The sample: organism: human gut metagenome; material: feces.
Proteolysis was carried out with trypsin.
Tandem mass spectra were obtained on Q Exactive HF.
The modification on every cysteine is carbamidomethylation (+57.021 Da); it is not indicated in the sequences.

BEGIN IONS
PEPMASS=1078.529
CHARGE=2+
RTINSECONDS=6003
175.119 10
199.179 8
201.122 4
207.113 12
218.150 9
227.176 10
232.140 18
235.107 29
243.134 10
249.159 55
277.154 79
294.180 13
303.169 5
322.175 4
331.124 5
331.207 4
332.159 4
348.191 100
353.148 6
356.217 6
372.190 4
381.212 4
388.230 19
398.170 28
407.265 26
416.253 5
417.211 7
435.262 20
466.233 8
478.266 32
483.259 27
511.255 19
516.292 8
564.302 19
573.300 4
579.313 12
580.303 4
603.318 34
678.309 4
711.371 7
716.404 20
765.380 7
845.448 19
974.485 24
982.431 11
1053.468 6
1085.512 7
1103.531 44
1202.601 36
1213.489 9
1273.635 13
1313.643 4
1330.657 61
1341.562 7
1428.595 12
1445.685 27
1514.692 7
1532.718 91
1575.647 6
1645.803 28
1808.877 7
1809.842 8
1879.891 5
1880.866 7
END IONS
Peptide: IYAYISDGAVEEEISQGVGR (0.99)
Backbone bonds with an ion: 18 of 19 | Neutral mass: 2155.043 Da | Order not fixed by the main ion series: I1-Y2
Fragment matches: 175.119: y1; 232.140: y2; 331.207: y3; 388.230: y4; 516.292: y5; 603.318: y6; 716.404: y7; 845.448: y8; 974.485: y9; 1103.531: y10; 1202.601: y11; 1273.635: y12; 1330.657: y13; 1445.685: y14; 1532.718: y15; 1645.803: y16; 1808.877: y17; 1879.891: y18; 277.154: b2; 348.191: b3; 511.255: b4; 711.371: b6; 1085.512: y10-H2O; 1313.643: y13-NH3; 249.159: a2; 483.259: a4; 201.122: internal-IS; 207.113: internal-YA-CO; 235.107: internal-YA; 243.134: internal-EI; 331.124: internal-SDGA; 372.190: internal-SQGV; 398.170: internal-YAY